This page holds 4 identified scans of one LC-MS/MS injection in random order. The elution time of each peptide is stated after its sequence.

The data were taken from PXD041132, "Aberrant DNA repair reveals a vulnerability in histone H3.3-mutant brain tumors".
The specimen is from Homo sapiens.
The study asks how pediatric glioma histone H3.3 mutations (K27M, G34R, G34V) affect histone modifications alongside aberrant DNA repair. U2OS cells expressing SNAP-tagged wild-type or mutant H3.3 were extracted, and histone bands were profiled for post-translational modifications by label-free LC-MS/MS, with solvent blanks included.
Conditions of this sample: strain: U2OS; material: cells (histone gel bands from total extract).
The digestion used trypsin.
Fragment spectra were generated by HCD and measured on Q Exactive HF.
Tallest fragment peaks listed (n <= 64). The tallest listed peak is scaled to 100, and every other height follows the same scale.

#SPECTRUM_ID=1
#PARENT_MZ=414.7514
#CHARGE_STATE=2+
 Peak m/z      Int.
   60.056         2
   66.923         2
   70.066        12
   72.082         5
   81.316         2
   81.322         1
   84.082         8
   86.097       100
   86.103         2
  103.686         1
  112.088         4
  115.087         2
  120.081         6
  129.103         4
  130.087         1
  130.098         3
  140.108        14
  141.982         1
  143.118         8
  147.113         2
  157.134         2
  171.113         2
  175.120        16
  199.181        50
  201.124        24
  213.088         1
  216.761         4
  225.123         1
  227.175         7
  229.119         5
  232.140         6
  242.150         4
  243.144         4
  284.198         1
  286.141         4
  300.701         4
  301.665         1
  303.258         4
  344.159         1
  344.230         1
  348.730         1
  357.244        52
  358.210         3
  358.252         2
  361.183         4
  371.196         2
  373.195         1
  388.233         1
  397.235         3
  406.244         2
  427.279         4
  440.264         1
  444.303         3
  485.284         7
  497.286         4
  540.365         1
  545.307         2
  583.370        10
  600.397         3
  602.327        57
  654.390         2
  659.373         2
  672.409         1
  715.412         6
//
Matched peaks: 86.097 -> imm. L/I | 112.088 -> imm. R-NH3 | 143.118 -> internal IG-CO | 171.113 -> internal IG | 175.120 -> y1 | 199.181 -> a2 | 227.175 -> b2 | 232.140 -> y2 | 242.150 -> internal GK[Propionyl] | 284.198 -> b3 | 301.665 -> y5²⁺ | 344.159 -> y3-NH3 | 358.210 -> y6²⁺ | 361.183 -> y3 | 371.196 -> internal GK[Propionyl]E | 406.244 -> p-NH3²⁺ | 545.307 -> y4 | 602.327 -> y5 | 654.390 -> b6 | 715.412 -> y6
Possible peptides: {"LIGK[Propionyl]EGR": "90%"}
Recorded at 36.2 min

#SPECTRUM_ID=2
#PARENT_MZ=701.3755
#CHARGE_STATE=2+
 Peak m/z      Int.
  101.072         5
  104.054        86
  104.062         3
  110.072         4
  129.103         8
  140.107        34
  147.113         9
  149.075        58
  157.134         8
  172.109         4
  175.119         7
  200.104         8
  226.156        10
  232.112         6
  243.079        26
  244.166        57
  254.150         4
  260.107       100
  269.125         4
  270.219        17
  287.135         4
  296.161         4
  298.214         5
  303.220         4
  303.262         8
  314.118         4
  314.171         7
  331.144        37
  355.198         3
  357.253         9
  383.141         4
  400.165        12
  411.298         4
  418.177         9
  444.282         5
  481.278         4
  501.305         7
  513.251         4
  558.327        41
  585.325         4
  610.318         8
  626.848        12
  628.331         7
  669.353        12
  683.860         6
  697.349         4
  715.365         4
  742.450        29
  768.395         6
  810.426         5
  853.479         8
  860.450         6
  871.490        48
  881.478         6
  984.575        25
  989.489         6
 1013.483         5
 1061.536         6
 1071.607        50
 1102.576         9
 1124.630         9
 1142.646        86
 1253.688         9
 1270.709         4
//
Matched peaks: 101.072 -> imm. Q | 104.054 -> imm. M | 129.103 -> y1-H2O | 147.113 -> y1 | 172.109 -> internal QA-CO | 200.104 -> internal QA | 226.156 -> y2-H2O | 232.112 -> a2 | 243.079 -> b2-NH3 | 244.166 -> y2 | 260.107 -> b2 | 269.125 -> internal QAS-H2O | 287.135 -> internal QAS | 296.161 -> internal EK[Propionyl]-H2O | 314.118 -> b3-NH3 | 314.171 -> internal EK[Propionyl] | 331.144 -> b3 | 355.198 -> internal GSLP | 357.253 -> y3 | 400.165 -> b4-H2O | 418.177 -> b4 | 444.282 -> y4 | 501.305 -> y5 | 513.251 -> b5-H2O | 558.327 -> y6 | 626.848 -> y12-H2O²⁺ | 742.450 -> y7 | 853.479 -> y8-H2O | 871.490 -> y8 | 984.575 -> y9 | 1071.607 -> y10 | 1124.630 -> y11-H2O | 1142.646 -> y11 | 1253.688 -> y12-NH3 | 1270.709 -> y12
Possible peptides: {"MQASIEK[Propionyl]GGSLPK": "90%"}
Recorded at 45.3 min

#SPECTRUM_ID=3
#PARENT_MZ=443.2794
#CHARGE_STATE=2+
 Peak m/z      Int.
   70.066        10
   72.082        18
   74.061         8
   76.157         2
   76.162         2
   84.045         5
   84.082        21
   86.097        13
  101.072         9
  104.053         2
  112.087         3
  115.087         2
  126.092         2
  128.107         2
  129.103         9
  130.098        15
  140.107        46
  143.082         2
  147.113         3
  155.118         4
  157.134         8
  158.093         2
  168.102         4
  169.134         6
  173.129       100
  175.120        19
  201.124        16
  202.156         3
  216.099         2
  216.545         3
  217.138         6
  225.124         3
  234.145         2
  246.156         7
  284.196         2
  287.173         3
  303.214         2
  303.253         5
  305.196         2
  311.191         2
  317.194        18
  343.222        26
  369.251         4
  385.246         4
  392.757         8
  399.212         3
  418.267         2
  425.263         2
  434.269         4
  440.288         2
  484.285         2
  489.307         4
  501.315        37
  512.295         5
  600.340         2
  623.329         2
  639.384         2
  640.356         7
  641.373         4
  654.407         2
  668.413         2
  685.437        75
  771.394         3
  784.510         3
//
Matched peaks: 72.082 -> imm. V | 74.061 -> a1 | 112.087 -> imm. R-NH3 | 115.087 -> internal AA-CO | 143.082 -> internal AA | 158.093 -> y1-NH3 | 173.129 -> a2 | 175.120 -> y1 | 201.124 -> b2 | 246.156 -> y2 | 284.196 -> internal VK[Propionyl] | 317.194 -> y3 | 343.222 -> y5²⁺ | 369.251 -> internal K[Propionyl]K[Propionyl] | 385.246 -> b3 | 392.757 -> y6²⁺ | 440.288 -> internal K[Propionyl]K[Propionyl]A | 484.285 -> y4-NH3 | 501.315 -> y4 | 668.413 -> y5-NH3 | 685.437 -> y5 | 784.510 -> y6
Possible peptides: {"TVK[Propionyl]K[Propionyl]AAR": "90%"}
Recorded at 31.4 min

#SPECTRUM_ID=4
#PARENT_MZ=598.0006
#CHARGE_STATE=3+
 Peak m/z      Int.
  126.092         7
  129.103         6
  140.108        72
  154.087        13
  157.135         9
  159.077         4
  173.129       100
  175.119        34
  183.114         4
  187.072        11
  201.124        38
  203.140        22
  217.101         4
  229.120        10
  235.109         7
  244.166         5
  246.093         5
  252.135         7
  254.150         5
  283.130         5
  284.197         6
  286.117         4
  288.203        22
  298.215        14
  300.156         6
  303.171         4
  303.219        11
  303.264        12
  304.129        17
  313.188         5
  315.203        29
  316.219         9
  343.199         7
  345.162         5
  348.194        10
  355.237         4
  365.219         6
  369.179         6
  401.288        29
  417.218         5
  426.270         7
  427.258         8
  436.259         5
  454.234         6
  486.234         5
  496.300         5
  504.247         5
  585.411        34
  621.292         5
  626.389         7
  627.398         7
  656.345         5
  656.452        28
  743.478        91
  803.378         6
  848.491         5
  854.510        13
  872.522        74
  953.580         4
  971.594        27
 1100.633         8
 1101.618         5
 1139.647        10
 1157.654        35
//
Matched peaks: 159.077 -> internal SA | 173.129 -> a2 | 175.119 -> y1 | 183.114 -> b2-H2O | 187.072 -> internal GE | 201.124 -> b2 | 229.120 -> internal EV | 235.109 -> internal FS | 288.203 -> y2 | 298.215 -> internal K[Propionyl]L | 300.156 -> internal IGE | 343.199 -> internal SAK[Propionyl] | 348.194 -> b3 | 401.288 -> y3 | 417.218 -> b4-H2O | 504.247 -> b5-H2O | 585.411 -> y4 | 656.452 -> y5 | 743.478 -> y6 | 854.510 -> y7-H2O | 872.522 -> y7 | 953.580 -> y8-H2O | 971.594 -> y8 | 1100.633 -> y9 | 1139.647 -> y10-H2O | 1157.654 -> y10
Possible peptides: {"SLFSSIGEVESAK[Propionyl]LIR": "90%"}
Recorded at 65.2 min